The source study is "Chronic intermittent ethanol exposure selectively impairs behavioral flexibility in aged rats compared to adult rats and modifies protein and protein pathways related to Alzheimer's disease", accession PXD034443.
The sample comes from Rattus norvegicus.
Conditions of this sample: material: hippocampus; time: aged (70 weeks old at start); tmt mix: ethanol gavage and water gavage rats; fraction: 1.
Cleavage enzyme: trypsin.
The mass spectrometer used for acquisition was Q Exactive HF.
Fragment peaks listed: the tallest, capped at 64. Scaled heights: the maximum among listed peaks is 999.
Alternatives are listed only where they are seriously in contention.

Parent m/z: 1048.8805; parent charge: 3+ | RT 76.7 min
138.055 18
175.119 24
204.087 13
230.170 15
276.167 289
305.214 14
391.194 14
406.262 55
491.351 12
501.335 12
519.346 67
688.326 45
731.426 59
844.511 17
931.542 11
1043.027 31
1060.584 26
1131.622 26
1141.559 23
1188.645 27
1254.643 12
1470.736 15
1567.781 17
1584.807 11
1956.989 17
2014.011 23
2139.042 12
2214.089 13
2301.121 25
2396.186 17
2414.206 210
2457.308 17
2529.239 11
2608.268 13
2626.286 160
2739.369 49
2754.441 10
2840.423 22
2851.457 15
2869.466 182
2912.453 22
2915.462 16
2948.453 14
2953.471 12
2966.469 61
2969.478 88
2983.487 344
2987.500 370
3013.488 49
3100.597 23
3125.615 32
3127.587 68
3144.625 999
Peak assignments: y1 +R 175.119, y2 +T 276.167, y3 +D 391.194, y6 +PAE 688.326, y15 1584.807, y18 +PFQ 1956.989, y19 +G 2014.011, y20²⁺ +A 1043.027, y21 +E 2214.089, y22 +S 2301.121, y23 +L 2414.206, y24 +D 2529.239, y25 +P 2626.286, y26 +L 2739.369, b1 +[TMTpro]-T 406.262, b2 +L 519.346, b4 +PD 731.426, b5 +L 844.511, b6 +S 931.542, b7 +E 1060.584, b8 +A 1131.622, b9 +G 1188.645, b21 2457.308, b24 +PAE 2754.441, b25 +D 2869.466, y11-NH3 1141.559, y12-NH3 1254.643, y15-NH3 1567.781, y23-H2O 2396.186, y25-H2O 2608.268, b2-H2O 501.335, b25-H2O 2851.457, b26-NH3 2953.471, a2 491.351, precursor 3144.625, tag ion 305.214
Match: [TMTpro]-TLPDLSEAGPFQGQQLGSGLRPAEDTR (very strong, 99%)
Modifications: a TMTpro tag on the N-terminus; Monoisotopic mass: 3143.6172 Da; Error: +0.8 ppm; Share of listed intensity explained: 68%; Cleavages seen: 14 of 26; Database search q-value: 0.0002; From protein: Serine/threonine-protein kinase (Ulk1, D3ZMG0); Position in protein: 665-691; Precursor neutral mass: 3143.620 Da